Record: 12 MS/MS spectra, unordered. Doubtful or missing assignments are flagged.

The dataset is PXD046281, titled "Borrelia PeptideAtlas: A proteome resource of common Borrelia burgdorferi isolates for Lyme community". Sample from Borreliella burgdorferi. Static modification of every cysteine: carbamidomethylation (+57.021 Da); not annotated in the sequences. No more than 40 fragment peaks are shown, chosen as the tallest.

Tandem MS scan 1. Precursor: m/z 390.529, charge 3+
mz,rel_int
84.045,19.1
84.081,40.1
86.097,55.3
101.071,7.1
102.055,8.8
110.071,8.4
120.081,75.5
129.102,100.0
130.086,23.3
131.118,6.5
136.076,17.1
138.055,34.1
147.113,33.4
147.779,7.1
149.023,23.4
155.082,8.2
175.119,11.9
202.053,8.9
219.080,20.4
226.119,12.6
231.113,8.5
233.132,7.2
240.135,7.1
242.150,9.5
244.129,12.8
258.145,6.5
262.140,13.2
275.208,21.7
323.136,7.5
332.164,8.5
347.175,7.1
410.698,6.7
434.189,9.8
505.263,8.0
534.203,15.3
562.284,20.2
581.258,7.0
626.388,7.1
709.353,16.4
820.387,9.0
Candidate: AM[Oxidation]LQFGDDKK selected as M+1
Reliability: 0.99
Runners-up: none
Fragment ions: 129.10 is y1-H2O | 120.08 is Imm-F | 86.10 is Imm-L/I | 84.08 is Imm-K-NH3 | 147.11 is y1 | 130.09 is y1-NH3 | 275.21 is y2 | 219.08 is b2 | 562.28 is y5 | 84.05 is Imm-Q-NH3 | 709.35 is y6 | 244.13 is y4-H2O^2 | 242.15 is int. LQ | 820.39 is y7-NH3 | 332.16 is b3 | 155.08 is b2-CH4SO | 505.26 is y4 | 101.07 is Imm-Q | 410.70 is y7-NH3^2

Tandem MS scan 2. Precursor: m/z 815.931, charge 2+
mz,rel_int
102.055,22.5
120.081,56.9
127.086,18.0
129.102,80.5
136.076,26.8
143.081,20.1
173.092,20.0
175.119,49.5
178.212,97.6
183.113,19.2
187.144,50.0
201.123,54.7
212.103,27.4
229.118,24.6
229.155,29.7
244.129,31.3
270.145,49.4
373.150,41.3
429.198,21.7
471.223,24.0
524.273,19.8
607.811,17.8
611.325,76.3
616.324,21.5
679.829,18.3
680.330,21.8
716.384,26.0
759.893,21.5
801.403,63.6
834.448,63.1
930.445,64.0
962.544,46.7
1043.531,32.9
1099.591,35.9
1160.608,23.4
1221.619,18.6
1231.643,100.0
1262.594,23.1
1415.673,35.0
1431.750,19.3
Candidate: no confident match

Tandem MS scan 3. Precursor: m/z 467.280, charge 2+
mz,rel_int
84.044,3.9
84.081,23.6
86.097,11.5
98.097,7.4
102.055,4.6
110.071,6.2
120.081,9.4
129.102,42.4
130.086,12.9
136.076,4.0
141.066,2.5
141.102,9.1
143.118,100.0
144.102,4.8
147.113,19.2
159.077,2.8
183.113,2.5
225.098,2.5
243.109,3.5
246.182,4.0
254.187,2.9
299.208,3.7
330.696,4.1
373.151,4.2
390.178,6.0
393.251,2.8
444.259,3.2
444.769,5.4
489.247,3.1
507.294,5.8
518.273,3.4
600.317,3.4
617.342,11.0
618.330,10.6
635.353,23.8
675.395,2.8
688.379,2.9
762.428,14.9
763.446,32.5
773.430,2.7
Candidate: [Acetyl]-KKNNFIK
Reliability: 0.99
Runners-up: none
Fragment ions: 143.12 is a1 | 129.10 is y1-H2O | 763.45 is y6 | 635.35 is y5 | 84.08 is Imm-K-NH3 | 147.11 is y1 | 130.09 is y1-NH3 | 86.10 is Imm-L/I | 618.33 is y5-NH3 | 120.08 is Imm-F | 299.21 is b2 | 489.25 is int. NNFI

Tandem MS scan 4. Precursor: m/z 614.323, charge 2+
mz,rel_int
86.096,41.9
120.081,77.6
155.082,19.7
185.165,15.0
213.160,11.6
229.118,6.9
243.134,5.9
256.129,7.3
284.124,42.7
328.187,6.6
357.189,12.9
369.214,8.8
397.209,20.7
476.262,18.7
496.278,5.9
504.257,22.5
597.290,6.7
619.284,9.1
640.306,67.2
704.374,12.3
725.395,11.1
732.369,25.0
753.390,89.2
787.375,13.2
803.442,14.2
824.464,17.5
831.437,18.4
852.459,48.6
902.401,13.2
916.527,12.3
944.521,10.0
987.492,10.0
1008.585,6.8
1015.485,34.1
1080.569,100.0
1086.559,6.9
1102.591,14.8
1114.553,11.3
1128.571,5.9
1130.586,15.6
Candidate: no peptide assigned

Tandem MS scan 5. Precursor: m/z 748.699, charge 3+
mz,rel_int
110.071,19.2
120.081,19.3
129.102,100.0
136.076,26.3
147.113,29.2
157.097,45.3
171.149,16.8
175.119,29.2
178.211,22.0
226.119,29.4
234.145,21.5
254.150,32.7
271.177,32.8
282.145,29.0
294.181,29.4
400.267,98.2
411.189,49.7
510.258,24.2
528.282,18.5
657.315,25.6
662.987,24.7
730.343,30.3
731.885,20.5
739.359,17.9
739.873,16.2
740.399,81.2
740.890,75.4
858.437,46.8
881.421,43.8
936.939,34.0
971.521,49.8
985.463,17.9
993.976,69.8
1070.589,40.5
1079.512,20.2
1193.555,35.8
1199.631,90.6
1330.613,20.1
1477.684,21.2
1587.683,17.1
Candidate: no peptide assigned

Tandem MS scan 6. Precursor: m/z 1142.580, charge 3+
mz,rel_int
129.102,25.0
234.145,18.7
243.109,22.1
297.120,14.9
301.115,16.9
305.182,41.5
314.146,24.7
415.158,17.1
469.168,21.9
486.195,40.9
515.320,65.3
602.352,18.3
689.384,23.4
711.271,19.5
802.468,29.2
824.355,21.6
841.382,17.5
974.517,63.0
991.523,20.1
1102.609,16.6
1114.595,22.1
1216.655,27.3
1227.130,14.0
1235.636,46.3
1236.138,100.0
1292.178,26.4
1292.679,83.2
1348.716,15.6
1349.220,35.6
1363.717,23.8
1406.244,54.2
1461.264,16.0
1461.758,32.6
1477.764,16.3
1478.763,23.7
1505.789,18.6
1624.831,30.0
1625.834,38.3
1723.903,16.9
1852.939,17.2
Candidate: unassigned

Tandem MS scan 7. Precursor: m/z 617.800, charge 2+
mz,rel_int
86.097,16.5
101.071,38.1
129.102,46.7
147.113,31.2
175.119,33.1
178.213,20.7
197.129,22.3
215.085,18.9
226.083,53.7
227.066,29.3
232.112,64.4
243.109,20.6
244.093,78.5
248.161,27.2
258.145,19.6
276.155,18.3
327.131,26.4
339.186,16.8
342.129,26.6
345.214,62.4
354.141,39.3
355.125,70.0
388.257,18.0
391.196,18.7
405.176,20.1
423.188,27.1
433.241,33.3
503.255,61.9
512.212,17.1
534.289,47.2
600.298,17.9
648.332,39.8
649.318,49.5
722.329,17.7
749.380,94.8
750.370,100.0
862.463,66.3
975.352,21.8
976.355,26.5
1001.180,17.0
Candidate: ENQ[Deamidated]ITNTGQTK
Reliability: 0.45
Runners-up: ENQITN[Deamidated]TGQTK [0.40]; ENQITNTGQTK selected as M+1 [0.15]
Fragment ions (top candidate): 749.38 is y7 | 244.09 is b2 | 355.13 is b3-H2O | 862.46 is y8 | 226.08 is b2-H2O | 534.29 is y5 | 129.10 is y1-H2O | 648.33 is y6 | 101.07 is Imm-Q | 433.24 is y4 | 147.11 is y1 | 227.07 is b2-NH3 | 248.16 is y2 | 86.10 is Imm-L/I

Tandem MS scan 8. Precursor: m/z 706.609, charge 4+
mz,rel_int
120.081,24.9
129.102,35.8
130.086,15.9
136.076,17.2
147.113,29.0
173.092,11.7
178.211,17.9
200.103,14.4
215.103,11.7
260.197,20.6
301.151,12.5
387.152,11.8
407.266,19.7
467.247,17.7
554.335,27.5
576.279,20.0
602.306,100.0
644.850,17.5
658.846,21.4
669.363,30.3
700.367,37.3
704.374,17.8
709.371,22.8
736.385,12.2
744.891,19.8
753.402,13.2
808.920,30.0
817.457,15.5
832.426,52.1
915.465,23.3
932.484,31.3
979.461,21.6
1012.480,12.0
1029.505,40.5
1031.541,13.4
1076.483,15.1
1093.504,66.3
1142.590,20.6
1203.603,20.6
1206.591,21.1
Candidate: KGDQFKIDVGDITAQINM[Oxidation]YDFFIK selected as M+1
Reliability: 0.99
Runners-up: none
Fragment ions: 602.31 is b11^2 | 1093.50 is y8 | 832.43 is y6 | 1029.51 is y8-CH4SO | 700.37 is b13-H2O^2 | 129.10 is y1-H2O | 932.48 is b8 | 669.36 is y5 | 808.92 is b15^2 | 147.11 is y1 | 554.34 is y4 | 120.08 is Imm-F | 915.47 is b8-NH3 | 709.37 is b13^2 | 979.46 is y7 | 658.85 is b12^2 | 1206.59 is y9 | 260.20 is y2 | 1142.59 is y9-CH4SO | 1203.60 is b11 | 576.28 is b5 | 744.89 is b14^2 | 407.27 is y3 | 704.37 is b6 | 136.08 is Imm-Y | 130.09 is y1-NH3 | 817.46 is b7 | 1076.48 is y8-NH3 | 200.10 is int. AQ | 301.15 is b3 | 387.15 is int. DVGD | 215.10 is int. DV | 173.09 is int. TA

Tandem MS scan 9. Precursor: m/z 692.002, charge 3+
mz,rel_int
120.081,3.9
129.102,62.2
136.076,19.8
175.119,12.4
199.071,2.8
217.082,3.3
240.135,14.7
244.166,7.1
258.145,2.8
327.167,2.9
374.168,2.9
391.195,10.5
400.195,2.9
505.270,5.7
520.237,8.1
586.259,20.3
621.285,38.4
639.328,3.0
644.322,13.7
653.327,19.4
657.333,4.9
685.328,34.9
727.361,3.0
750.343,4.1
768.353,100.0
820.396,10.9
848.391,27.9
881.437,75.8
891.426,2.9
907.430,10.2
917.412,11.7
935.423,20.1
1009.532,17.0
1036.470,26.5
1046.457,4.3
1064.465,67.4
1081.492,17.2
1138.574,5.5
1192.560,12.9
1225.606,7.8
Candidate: not identified

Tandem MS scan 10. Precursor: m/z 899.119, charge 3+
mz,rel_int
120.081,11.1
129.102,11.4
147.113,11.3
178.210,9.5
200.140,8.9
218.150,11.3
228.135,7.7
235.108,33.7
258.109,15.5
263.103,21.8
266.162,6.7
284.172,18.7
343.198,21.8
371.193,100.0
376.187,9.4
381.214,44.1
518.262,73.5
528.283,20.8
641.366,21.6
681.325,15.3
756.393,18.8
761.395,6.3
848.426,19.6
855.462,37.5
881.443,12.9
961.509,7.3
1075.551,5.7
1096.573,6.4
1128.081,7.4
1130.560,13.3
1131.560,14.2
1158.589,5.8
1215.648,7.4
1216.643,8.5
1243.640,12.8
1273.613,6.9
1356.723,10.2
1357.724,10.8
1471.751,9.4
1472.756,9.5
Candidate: DFINELRQNLLDM[Oxidation]NLSSFKDHK selected as M+2
Reliability: 0.98
Runners-up: none
Fragment ions: 235.11 is a2 | 263.10 is b2 | 848.43 is y7 | 284.17 is y2 | 1131.56 is b9+i | 1130.56 is b9 | 1243.64 is b10 | 129.10 is y1-H2O | 147.11 is y1 | 120.08 is Imm-F | 1357.72 is b11+i | 1356.72 is b11 | 1472.76 is b12+i | 376.19 is b3 | 1471.75 is b12 | 1216.64 is a10+i | 1215.65 is a10 | 961.51 is y8 | 1273.61 is y11-CH4SO | 266.16 is y2-H2O | 761.40 is y6 | 1158.59 is y10-CH4SO | 1075.55 is y9

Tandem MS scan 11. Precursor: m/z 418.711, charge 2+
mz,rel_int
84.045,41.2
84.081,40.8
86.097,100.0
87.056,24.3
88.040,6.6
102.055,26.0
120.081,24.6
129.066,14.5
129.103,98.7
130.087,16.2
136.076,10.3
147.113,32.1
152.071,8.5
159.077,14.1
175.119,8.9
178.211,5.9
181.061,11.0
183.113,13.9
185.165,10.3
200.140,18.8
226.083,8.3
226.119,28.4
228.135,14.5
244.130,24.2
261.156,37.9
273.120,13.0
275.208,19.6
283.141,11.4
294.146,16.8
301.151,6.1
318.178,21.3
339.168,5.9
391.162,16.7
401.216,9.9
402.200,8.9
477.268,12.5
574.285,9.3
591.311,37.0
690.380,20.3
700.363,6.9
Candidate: no peptide assigned

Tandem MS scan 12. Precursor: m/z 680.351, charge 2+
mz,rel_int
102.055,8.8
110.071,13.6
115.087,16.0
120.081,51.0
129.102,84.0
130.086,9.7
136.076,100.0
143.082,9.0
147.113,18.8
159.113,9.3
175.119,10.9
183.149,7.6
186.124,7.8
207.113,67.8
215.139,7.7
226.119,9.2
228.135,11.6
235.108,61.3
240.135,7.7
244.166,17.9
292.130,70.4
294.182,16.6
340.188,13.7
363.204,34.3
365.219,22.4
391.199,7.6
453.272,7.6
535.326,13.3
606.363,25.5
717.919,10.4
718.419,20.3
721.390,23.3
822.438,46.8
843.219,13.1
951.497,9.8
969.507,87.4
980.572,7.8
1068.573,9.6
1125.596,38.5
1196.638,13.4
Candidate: no confident match